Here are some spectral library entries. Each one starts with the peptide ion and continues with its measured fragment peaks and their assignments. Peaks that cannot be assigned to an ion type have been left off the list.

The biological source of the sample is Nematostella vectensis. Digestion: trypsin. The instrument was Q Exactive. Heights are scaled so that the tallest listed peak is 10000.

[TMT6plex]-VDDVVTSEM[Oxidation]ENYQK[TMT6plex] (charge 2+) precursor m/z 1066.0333
	136.075  3465 [imm(Y)]
	230.169  9988 [cleaved tag]
	301.242  1630 [a1]
	329.237  2083 [b1]
	376.274  4489 [y1]
	444.263  4007 [b2]
	487.305  836 [y2-17]
	504.332  2293 [y2]
	559.290  10000 [b3]
	658.357  3372 [b4]
	667.393  1255 [y3]
	729.430  520 [a5]
	757.426  2948 [b5]
	781.435  1500 [y4]
	840.459  748 [b6-18]
	858.469  813 [b6]
	910.475  716 [y5]
	993.515  1339 [y6-64]
	1034.030  2903 [precursor-64^2+]
	1074.539  740 [b8]
	1209.583  654 [y8-64]
	1310.635  1480 [y9-64]
	1409.701  522 [y10-64]
	1508.761  470 [y11-64]
Probability correct: 0.99

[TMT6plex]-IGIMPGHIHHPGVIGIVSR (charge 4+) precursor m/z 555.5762
	104.053  2962 [imm(M)]
	110.071  10000 [imm(H)]
	155.081  2992 [int. PG]
	171.112  355 [int. GI]
	175.118  1423 [y1]
	223.154  384 [int. HI-28]
	230.169  3164 [cleaved tag]
	235.117  363 [int. HP]
	245.123  573 [y2-17]
	247.129  1186 [int. HH-28]
	251.149  626 [int. HI]
	254.149  2060 [int. PGV]
	262.149  477 [y2]
	275.124  1066 [int. HH]
	292.139  969 [int. PGH]
	315.257  363 [a1]
	343.252  779 [b1]
	344.190  375 [y3-17]
	361.217  962 [y3]
	388.207  528 [int. HIH]
	400.274  2814 [b2]
	405.222  428 [int. PGHI]
	474.300  596 [y4]
	485.362  1551 [a3]
	513.357  5399 [b3]
	531.322  5148 [y5]
	542.280  700 [int. PGHIH]
	616.402  445 [a4]
	644.400  5500 [b4]
	679.338  601 [int. PGHIHH]
	743.474  795 [y7]
	798.469  1336 [b6]
	800.494  1881 [y8]
	897.546  3896 [y9]
	907.534  1484 [a7]
	935.529  2948 [b7]
	1016.597  409 [y10-18]
	1034.604  709 [y10]
	1048.611  1847 [b8]
	1157.674  745 [a9]
	1171.664  721 [y11]
	1185.670  1949 [b9]
	1294.733  1397 [a10]
	1322.726  1425 [b10]
	1476.800  952 [b12]
	1547.876  784 [a13]
	1575.876  821 [b13]
Probability correct: 0.99